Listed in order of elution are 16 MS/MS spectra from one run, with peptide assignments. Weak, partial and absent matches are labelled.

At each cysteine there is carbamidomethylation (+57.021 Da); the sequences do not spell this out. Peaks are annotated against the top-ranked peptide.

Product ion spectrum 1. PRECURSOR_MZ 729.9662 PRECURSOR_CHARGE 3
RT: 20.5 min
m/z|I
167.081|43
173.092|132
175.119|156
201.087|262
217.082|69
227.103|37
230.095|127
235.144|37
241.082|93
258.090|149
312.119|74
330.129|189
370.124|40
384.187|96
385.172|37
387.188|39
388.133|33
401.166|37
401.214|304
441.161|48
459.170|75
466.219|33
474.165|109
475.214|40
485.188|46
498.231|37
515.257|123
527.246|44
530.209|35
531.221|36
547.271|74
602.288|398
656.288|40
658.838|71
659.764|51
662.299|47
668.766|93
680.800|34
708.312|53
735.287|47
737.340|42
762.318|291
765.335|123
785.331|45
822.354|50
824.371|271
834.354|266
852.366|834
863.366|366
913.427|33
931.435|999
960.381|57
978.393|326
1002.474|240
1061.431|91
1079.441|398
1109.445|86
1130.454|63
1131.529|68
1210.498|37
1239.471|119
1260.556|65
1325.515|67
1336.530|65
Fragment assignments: 175.119 -> y1 +R | 401.214 -> y3 +PE | 515.257 -> y4 +N | 602.288 -> y5 +S | 762.318 -> y6 +C | 863.366 -> y7 +T | 978.393 -> y8 +D | 1079.441 -> y9 +T | 1239.471 -> y10 +C | 1336.530 -> y11 +P | 668.766 -> y11 2+ | 708.312 -> b5 | 765.335 -> b6 +G | 852.366 -> b7 +S | 475.214 -> b8 2+ +P | 1109.445 -> b9 +C | 1210.498 -> b10 +T | 1325.515 -> b11 +D | 384.187 -> y3-NH3 | 498.231 -> y4-NH3 | 960.381 -> y8-H2O | 1061.431 -> y9-H2O | 531.221 -> y9-H2O 2+ | 659.764 -> y11-H2O 2+ | 834.354 -> b7-H2O | 235.144 -> a2 | 737.340 -> a6 | 824.371 -> a7 | 217.082 -> int TD | 227.103 -> int PE | 230.095 -> int PC-CO | 258.090 -> int PC | 474.165 -> int PCTD
Ranking:
1. VYRECGSPCTDTCSNPER, probability 0.99

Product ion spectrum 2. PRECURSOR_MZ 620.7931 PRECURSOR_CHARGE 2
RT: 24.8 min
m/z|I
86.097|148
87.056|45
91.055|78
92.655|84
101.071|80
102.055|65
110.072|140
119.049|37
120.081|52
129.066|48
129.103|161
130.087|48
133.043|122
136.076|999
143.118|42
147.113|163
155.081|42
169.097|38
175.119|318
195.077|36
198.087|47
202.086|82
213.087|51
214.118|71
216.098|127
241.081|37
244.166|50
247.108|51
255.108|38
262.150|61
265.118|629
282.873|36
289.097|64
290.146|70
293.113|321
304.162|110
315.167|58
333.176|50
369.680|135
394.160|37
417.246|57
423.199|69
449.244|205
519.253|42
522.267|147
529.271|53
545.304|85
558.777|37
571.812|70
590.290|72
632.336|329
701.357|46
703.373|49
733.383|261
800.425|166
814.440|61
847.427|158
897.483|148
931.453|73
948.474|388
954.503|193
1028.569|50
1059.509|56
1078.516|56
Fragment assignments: 175.119 -> y1 +R | 304.162 -> y2 +E | 417.246 -> y3 +L | 545.304 -> y4 +Q | 632.336 -> y5 +S | 733.383 -> y6 +T | 847.427 -> y7 +N | 948.474 -> y8 +T | 293.113 -> b2 +YE | 394.160 -> b3 +T | 931.453 -> y8-NH3 | 1059.509 -> y9-H2O | 265.118 -> a2 | 198.087 -> int TN-H2O | 216.098 -> int TN | 86.097 -> imm(L/I) | 87.056 -> imm(N) | 101.071 -> imm(Q) | 102.055 -> imm(E) | 136.076 -> imm(Y)
Ranking:
1. YETNTSQLER, probability 0.99
Another precursor seems to contribute: VNTLIRPDGEK, charge 2, m/z 621.35; its peaks: 147.113 -> y1 | 214.118 -> b2 | 315.167 -> b3 | 333.176 -> y3 | 701.357 -> y6 | 814.440 -> y7 | 1028.569 -> y9

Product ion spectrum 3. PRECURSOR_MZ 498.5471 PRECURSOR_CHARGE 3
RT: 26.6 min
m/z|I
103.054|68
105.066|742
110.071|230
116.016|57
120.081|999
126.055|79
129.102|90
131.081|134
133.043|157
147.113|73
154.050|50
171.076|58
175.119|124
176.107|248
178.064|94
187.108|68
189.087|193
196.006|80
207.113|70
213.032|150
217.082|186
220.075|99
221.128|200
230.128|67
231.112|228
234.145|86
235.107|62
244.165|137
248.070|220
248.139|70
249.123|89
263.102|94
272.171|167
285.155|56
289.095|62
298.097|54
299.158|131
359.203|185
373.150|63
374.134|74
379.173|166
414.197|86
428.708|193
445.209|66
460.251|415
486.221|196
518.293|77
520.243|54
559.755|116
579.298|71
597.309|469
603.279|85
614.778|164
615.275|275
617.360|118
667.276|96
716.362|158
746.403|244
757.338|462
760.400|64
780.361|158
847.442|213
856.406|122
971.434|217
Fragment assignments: 175.119 -> y1 +R | 272.171 -> y2 +P | 359.203 -> y3 +S | 460.251 -> y4 +T | 597.309 -> y5 +H | 299.158 -> y5 2+ | 757.338 -> y6 +C | 379.173 -> y6 2+ | 856.406 -> y7 +V | 428.708 -> y7 2+ | 971.434 -> y8 +D | 486.221 -> y8 2+ | 559.755 -> y9 2+ +F | 248.070 -> b2 +SC | 579.298 -> y5-H2O | 614.778 -> y10-H2O 2+ | 615.275 -> y10-NH3 2+ | 220.075 -> a2 | 171.076 -> int TS-H2O | 189.087 -> int TS | 235.107 -> int FD-CO | 263.102 -> int FD | 289.095 -> int CQ | 298.097 -> int CH | 110.071 -> imm(H) | 120.081 -> imm(F) | 133.043 -> imm(C(cam))
Ranking:
1. SCQFDVCHTSPR, probability 0.99

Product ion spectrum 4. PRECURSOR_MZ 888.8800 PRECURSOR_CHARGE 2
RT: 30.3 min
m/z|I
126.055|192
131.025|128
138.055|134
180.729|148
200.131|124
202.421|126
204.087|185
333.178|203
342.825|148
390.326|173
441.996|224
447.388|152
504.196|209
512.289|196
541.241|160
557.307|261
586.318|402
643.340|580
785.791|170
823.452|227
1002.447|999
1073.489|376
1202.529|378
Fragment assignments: 1002.447 -> y8 | 1073.489 -> y9 +A | 1202.529 -> y10 +E | 504.196 -> b5
Ranking:
1. (ac)-STTDGAEAPEQNEETR, probability 0.90

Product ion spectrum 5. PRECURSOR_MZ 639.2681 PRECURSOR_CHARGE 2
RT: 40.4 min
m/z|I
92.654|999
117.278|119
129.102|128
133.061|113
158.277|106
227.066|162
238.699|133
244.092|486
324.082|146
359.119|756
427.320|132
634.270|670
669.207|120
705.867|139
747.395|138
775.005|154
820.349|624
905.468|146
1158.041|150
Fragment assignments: 634.270 -> y6 | 820.349 -> y7 +W | 244.092 -> b2 +DQ | 359.119 -> b3 +D | 227.066 -> b2-NH3
Ranking:
1. DQDVWGGNCAR, probability 0.90

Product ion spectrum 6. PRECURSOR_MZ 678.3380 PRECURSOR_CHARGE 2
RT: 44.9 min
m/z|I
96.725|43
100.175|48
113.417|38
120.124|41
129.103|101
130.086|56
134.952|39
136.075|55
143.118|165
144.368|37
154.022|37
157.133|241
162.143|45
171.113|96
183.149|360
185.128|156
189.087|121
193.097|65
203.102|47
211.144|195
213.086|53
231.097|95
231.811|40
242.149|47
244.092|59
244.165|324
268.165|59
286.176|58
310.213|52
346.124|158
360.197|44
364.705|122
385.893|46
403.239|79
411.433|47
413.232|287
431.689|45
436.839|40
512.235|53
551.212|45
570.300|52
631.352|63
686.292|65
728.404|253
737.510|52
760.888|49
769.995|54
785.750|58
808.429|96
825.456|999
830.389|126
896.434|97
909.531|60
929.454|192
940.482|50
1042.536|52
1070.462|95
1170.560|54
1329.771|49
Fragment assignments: 244.165 -> y2 +PK | 830.389 -> y7 | 929.454 -> y8 +V | 1042.536 -> y9 +I | 570.300 -> y10 2+ +P | 129.103 -> y1-H2O | 130.086 -> y1-NH3 | 189.087 -> a2
Ranking:
1. SEPIVEDVQDPK, probability 0.90
Another precursor seems to contribute: ALTEDPPASLNAR, charge 2, m/z 677.85; its peaks: 185.128 -> b2 | 286.176 -> b3 | 360.197 -> y3 | 631.352 -> y6 | 728.404 -> y7 | 825.456 -> y8 | 940.482 -> y9

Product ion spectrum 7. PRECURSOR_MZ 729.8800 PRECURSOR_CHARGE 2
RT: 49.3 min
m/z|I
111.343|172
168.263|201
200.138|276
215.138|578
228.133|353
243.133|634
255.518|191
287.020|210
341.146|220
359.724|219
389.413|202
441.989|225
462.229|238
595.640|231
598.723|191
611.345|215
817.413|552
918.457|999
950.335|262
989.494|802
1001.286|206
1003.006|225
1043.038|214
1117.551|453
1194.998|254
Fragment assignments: 462.229 -> y4 | 817.413 -> y8 | 918.457 -> y9 +T | 989.494 -> y10 +A | 1117.551 -> y11 +Q | 243.133 -> b2 +EL | 215.138 -> a2 | 200.138 -> int VQ-CO | 228.133 -> int VQ
Ranking:
1. ELVQATGANLESAR, probability 0.90

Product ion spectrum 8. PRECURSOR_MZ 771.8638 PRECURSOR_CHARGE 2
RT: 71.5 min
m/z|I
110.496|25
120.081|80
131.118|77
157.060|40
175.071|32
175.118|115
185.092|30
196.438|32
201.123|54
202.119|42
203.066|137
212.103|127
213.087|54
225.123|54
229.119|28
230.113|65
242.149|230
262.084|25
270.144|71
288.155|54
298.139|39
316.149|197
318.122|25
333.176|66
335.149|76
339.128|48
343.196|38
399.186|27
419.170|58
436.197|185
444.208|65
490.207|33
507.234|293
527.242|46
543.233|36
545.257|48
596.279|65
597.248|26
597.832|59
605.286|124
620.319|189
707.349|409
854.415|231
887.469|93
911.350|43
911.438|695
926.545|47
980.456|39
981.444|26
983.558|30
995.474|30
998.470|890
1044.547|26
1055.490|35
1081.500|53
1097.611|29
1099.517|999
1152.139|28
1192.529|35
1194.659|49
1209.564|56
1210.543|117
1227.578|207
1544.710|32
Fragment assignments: 175.118 -> y1 +R | 335.149 -> y2 +C | 436.197 -> y3 +T | 507.234 -> y4 +A | 620.319 -> y5 +L | 707.349 -> y6 +S | 854.415 -> y7 +F | 911.438 -> y8 +G | 998.470 -> y9 +S | 1099.517 -> y10 +T | 1227.578 -> y11 +Q | 203.066 -> b2 +SD | 316.149 -> b3 +I | 444.208 -> b4 +Q | 545.257 -> b5 +T | 318.122 -> y2-NH3 | 419.170 -> y3-NH3 | 490.207 -> y4-NH3 | 980.456 -> y9-H2O | 981.444 -> y9-NH3 | 1081.500 -> y10-H2O | 1209.564 -> y11-H2O | 1210.543 -> y11-NH3 | 605.286 -> y11-H2O 2+ | 298.139 -> b3-H2O | 527.242 -> b5-H2O | 175.071 -> a2 | 288.155 -> a3 | 201.123 -> int SL | 202.119 -> int QT-CO | 212.103 -> int QT-H2O | 229.119 -> int DI | 230.113 -> int QT | 242.149 -> int IQ | 262.084 -> int TC | 343.196 -> int IQT | 120.081 -> imm(F)
Ranking:
1. SDIQTSGFSLATCR, probability 0.99

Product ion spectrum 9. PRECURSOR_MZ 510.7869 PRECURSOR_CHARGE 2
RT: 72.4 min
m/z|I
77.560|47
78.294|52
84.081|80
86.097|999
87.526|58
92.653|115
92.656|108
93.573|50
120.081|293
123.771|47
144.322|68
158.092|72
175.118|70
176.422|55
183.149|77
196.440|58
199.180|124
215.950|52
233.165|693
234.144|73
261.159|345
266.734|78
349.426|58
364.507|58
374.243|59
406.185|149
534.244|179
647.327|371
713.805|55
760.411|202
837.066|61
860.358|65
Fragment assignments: 175.118 -> y1 +R | 406.185 -> y3 +AC | 534.244 -> y4 +Q | 647.327 -> y5 +L | 760.411 -> y6 +I | 261.159 -> b2 +IF | 374.243 -> b3 +I | 158.092 -> y1-NH3 | 233.165 -> a2 | 86.097 -> imm(L/I) | 120.081 -> imm(F)
Ranking:
1. IFILQACR, probability 0.99

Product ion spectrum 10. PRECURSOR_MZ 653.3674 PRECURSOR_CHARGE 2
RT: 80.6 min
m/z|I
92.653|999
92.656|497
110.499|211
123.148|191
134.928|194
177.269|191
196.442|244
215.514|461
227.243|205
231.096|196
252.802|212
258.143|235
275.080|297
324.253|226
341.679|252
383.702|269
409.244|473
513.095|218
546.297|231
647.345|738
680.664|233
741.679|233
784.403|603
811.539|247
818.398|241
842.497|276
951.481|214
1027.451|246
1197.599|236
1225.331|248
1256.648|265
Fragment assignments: 546.297 -> y5 | 647.345 -> y6 +T | 784.403 -> y7 +H | 409.244 -> b4 | 383.702 -> y7-H2O 2+ | 258.143 -> int SAV
Ranking:
1. (pyro)-QLALLHTNSAVR, probability 0.90

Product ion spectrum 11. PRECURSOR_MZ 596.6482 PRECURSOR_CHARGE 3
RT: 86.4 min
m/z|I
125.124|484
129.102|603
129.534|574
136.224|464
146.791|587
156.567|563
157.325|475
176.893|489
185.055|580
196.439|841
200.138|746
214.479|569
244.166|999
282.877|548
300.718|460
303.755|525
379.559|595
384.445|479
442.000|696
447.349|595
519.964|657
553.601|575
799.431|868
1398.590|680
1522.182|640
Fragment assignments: 244.166 -> y2 +PK | 200.138 -> b2 +KA | 129.102 -> y1-H2O
Ranking:
1. KAFEDQKVSGTAPQGPK, probability 0.60

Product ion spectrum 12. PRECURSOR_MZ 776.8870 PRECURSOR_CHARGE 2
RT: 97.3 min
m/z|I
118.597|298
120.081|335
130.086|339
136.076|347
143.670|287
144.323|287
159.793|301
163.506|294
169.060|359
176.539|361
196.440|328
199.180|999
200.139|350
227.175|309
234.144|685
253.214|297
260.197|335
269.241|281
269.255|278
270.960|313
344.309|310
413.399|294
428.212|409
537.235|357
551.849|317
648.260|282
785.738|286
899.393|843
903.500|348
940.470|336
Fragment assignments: 234.144 -> y2 +SK | 537.235 -> y5 +GMD | 899.393 -> y8 +FSQ | 227.175 -> b2 +LI | 130.086 -> y1-NH3 | 648.260 -> y6-NH3 | 199.180 -> a2 | 428.212 -> int IAEN | 120.081 -> imm(F)
Ranking:
1. LIAENIFSQGMDSK, probability 0.90

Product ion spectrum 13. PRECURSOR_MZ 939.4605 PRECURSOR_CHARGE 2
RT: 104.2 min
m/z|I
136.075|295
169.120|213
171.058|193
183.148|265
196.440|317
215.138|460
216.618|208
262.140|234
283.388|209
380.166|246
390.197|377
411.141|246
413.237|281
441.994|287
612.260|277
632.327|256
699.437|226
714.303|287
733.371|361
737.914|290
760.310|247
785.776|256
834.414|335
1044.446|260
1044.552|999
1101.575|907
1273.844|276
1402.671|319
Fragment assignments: 262.140 -> y2 +DK | 390.197 -> y4 +AG | 632.327 -> y6 +EI | 733.371 -> y7 +T | 834.414 -> y8 +T | 1044.552 -> y10 +PI | 1101.575 -> y11 +G | 1402.671 -> y14-NH3 | 612.260 -> b6-H2O | 760.310 -> b7-NH3 | 215.138 -> a2 | 413.237 -> int PITT
Ranking:
1. ELTDNGFGPITTEIAGDK, probability 0.90

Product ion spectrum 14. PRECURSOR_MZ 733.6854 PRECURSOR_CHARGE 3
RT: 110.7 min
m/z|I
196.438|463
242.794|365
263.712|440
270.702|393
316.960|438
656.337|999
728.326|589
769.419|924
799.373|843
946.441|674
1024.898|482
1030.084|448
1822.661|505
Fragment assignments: 799.373 -> y6 | 946.441 -> y7 +F | 656.337 -> b6 | 769.419 -> b7 +I
Ranking:
1. RDELAAISGPNEFAEFYNR, probability 0.90

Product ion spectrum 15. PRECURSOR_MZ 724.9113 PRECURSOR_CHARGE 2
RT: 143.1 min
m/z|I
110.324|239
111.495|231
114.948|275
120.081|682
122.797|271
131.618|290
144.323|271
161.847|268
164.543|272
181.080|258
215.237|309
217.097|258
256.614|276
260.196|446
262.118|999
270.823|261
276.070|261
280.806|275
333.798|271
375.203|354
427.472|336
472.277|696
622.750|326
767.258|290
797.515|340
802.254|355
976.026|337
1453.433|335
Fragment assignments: 260.196 -> y2 +IK | 472.277 -> y4 +PD | 262.118 -> b2 +FN | 375.203 -> b3 +L | 120.081 -> imm(F)
Ranking:
1. FNLLQYVVPDIK, probability 0.90

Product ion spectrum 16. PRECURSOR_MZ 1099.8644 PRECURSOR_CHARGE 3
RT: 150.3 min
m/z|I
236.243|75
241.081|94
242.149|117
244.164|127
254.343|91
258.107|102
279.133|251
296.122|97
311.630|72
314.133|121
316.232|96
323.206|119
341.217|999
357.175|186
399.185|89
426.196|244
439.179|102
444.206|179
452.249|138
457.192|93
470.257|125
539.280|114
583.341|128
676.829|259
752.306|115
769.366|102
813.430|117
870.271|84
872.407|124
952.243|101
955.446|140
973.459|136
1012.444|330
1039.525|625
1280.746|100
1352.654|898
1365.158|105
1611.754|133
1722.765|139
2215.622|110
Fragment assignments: 244.164 -> y2 +PK | 341.217 -> y3 +P | 470.257 -> y4 +E | 583.341 -> y5 +L | 813.430 -> y7 +TE | 1039.525 -> y9 +PE | 1352.654 -> y12 +PSE | 676.829 -> y12 2+ | 357.175 -> b3 +DLQ | 444.206 -> b4 +S | 973.459 -> b8 | 323.206 -> y3-H2O | 452.249 -> y4-H2O | 426.196 -> b4-H2O | 539.280 -> b5-H2O | 769.366 -> b7-H2O | 955.446 -> b8-H2O | 242.149 -> int LQ | 258.107 -> int QE | 296.122 -> int EPS-H2O | 314.133 -> int EPS | 457.192 -> int EPET
Ranking:
1. DLQSLETWMLQTLQEEPSEPETELEPPK, probability 0.90

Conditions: The sample is from Sparus aurata. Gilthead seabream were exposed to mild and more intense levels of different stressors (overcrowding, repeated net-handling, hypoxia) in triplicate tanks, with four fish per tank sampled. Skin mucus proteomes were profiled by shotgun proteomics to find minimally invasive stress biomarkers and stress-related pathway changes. Sample conditions: material: skin mucus; treatment: hypoxia. Peptides were generated by digestion with trypsin. What were the spectra measured on? Q Exactive.